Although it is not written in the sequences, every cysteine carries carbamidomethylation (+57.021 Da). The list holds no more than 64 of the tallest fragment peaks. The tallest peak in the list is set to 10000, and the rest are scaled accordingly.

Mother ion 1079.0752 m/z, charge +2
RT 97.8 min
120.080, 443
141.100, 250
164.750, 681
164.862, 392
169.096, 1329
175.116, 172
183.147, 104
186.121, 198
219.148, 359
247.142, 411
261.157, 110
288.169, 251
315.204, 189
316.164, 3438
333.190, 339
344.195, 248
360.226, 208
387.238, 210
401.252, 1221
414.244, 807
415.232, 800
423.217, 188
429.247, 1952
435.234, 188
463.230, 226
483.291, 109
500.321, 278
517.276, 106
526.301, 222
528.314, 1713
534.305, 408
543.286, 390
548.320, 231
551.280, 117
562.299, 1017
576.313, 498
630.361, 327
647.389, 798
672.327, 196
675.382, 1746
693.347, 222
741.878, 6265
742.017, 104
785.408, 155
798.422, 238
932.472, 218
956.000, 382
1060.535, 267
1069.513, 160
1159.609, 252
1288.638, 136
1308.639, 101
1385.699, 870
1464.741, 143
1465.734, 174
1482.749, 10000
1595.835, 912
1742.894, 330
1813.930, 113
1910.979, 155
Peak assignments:
120.080 immonium F
141.100 PA-CO internal
169.096 PA internal
175.116 y1+
219.148 a2+
247.142 b2+
261.157 FL internal
316.164 FPA internal
344.195 b3+
387.238 a4+
414.244 y4+
415.232 b4+
429.247 PAFL internal
463.230 FPAF internal
526.301 PAFLP internal
534.305 a5+
543.286 y5+
551.280 PPEVQ internal
562.299 b5+
647.389 a6+
672.327 y6+
675.382 b6+
693.347 y12++
741.878 y13++
785.408 y7+
798.422 y14++
932.472 y8+
956.000 y17++
1060.535 y9+
1159.609 y10+
1288.638 y11+
1385.699 y12+
1464.741 y13-H2O+
1465.734 y13-NH3+
1482.749 y13+
1595.835 y14+
1742.894 y15+
1813.930 y16+
1910.979 y17+
Peptide call: VFPAFLPPEVQFLEEPAAR (99%)
Mods: none | Calculated mass: 2156.1306 Da | Error: +2.4 ppm | Matched intensity: 83% | Precursor neutral mass: 2156.136 Da

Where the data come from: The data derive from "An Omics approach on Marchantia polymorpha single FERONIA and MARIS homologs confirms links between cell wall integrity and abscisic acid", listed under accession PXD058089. The analysed material came from Marchantia polymorpha. The sample: run type: fraction series; material: thallus with rhizoids; pooled conditions: Tak-1, Tak-2, Mpfer-1, Mpmri-1; extract: strong cation exchange fractionation; fraction: SCX fraction 8. Enzyme: trypsin. Instrument: Q Exactive Plus; fragmentation: HCD.